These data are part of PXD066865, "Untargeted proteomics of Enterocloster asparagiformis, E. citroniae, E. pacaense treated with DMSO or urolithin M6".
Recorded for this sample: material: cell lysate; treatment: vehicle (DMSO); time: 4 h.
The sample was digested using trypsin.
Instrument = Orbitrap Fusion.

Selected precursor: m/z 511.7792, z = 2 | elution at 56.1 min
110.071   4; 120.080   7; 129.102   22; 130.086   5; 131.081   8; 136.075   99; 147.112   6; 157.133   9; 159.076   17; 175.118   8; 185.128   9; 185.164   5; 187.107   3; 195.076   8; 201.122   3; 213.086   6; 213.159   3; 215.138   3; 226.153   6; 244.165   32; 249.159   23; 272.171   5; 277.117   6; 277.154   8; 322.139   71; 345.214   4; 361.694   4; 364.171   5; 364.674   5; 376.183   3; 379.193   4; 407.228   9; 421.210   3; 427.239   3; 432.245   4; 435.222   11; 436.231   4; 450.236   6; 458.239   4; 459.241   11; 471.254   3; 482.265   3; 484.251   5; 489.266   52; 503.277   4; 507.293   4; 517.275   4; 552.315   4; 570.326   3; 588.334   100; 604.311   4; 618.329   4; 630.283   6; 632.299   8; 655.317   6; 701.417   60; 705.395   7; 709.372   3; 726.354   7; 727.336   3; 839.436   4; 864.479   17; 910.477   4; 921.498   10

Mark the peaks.
147.112 [y(1) +K]; 244.165 [y(2) +P]; 345.214 [y(3) +T]; 432.245 [y(4) +S]; 489.266 [y(5) +G]; 588.334 [y(6) +V]; 701.417 [y(7) +I]; 864.479 [y(8) +Y]; 921.498 [y(9) +G]; 159.076 [b(2) +TG]; 322.139 [b(3) +Y]; 435.222 [b(4) +I]; 129.102 [y(1)-H2O]; 130.086 [y(1)-NH3]; 226.153 [y(2)-H2O]; 471.254 [y(5)-H2O]; 570.326 [y(6)-H2O]; 131.081 [a(2)]; 407.228 [a(4)]; 185.164 [internal IV-CO]; 213.159 [internal IV]; 249.159 [internal YI-CO]; 277.154 [internal YI]; 136.075 [imm Y]

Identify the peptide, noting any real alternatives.
TGYIVGSTPK
Estimated confidence: 0.99

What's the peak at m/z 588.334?
m/z 588.334 corresponds to y(6), i.e. the last 6 residues (VGSTPK), charge 1+.